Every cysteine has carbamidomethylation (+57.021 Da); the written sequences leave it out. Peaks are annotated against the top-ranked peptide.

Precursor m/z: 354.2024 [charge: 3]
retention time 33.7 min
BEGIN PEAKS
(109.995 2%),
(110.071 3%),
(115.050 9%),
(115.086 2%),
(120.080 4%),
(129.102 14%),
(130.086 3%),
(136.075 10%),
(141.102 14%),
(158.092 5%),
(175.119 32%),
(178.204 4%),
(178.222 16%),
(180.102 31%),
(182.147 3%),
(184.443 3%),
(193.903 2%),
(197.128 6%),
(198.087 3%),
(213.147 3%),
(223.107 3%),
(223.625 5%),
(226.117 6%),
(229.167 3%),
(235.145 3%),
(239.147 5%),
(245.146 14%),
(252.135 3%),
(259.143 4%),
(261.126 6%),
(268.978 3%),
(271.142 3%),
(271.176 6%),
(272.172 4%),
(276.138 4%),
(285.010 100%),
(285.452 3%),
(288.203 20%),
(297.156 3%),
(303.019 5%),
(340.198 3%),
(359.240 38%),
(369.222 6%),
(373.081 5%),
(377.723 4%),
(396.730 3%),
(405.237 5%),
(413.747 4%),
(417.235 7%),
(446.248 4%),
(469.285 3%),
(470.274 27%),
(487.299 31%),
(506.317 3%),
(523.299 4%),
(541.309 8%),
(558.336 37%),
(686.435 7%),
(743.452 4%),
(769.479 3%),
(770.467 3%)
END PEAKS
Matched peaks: 175.12 is y1, 288.20 is y2, 359.24 is y3, 487.30 is y4, 558.34 is y5, 261.13 is b2, 252.14 is b3 2+, 158.09 is y1-NH3, 271.18 is y2-NH3, 469.29 is y4-H2O, 470.27 is y4-NH3, 541.31 is y5-NH3, 197.13 is b2-CH4SO, 271.14 is AQA internal
Assignment: IM(+15.99)K(+114.04)AQALR
Estimated probability: 0.99
Could also be: none found
PTMs: oxidation on M2 and a diglycine remnant of ubiquitin on K3; Molecular formula: C44H81N15O13S; Calculated mass: 1059.5859 Da; Mass error: -0.5 ppm; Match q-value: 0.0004; Order not fixed by the main ion series: I1-M2

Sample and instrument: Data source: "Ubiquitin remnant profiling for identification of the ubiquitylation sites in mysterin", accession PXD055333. This sample is of Homo sapiens origin. Sample conditions: strain: HEK293T; material: cells; genotype: mysterin RING finger mutant (H4014N) overexpression; extract: K-ε-GG ubiquitin remnant peptide enrichment. enzyme=trypsin. Instrument used: Orbitrap Fusion Lumos. Fragmentation used: HCD.